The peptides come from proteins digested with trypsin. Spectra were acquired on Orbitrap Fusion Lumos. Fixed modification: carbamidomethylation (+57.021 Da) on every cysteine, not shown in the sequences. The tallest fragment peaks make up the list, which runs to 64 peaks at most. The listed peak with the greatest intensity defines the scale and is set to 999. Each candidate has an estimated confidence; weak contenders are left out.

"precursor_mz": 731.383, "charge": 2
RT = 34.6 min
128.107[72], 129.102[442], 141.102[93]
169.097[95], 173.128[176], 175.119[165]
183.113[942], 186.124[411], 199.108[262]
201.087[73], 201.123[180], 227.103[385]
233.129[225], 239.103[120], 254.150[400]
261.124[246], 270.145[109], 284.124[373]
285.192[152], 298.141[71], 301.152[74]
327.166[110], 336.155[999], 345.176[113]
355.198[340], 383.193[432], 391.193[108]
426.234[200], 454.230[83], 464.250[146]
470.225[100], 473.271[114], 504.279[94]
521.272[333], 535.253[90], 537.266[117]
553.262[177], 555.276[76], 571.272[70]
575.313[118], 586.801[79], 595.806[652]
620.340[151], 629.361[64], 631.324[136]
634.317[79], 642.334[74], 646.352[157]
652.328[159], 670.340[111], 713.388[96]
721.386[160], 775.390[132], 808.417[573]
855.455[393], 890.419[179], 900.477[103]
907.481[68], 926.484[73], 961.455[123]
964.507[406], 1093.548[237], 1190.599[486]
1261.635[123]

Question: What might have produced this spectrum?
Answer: VTAPEGVSTVGKPYG
Estimated confidence: 0.99

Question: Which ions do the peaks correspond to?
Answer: 336.155 [y3]; 183.113 [b2-H2O]; 595.806 [y12²⁺]; 808.417 [y8]; 1190.599 [y12]; 383.193 [int PEGV]; 186.124 [int GK]; 964.507 [y10]; 254.150 [b3-H2O]; 227.103 [int PE]; 284.124 [int PEG]; 521.272 [y5]; 199.108 [int PE-CO]; 261.124 [int PY]; 1093.548 [y11]; 233.129 [int PY-CO]; 201.123 [b2]; 173.128 [a2]; 721.386 [y7]; 285.192 [int VGK]; 620.340 [y6]; 464.250 [y4]; 631.324 [y13²⁺]; 1261.635 [y13]; 239.103 [y2]; 537.266 [b6-H2O]; 345.176 [int GVST]; 270.145 [int TAP]; 470.225 [int PEGVS]; 169.097 [int AP]; 141.102 [int AP-CO]; 586.801 [y12-H2O²⁺]; 555.276 [b6]; 298.141 [int APE]; 571.272 [int PEGVST]; 907.481 [y9]

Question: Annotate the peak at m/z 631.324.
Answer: Peak at m/z 631.324, assigned y13²⁺: the last 13 residues (APEGVSTVGKPYG), charge 2+.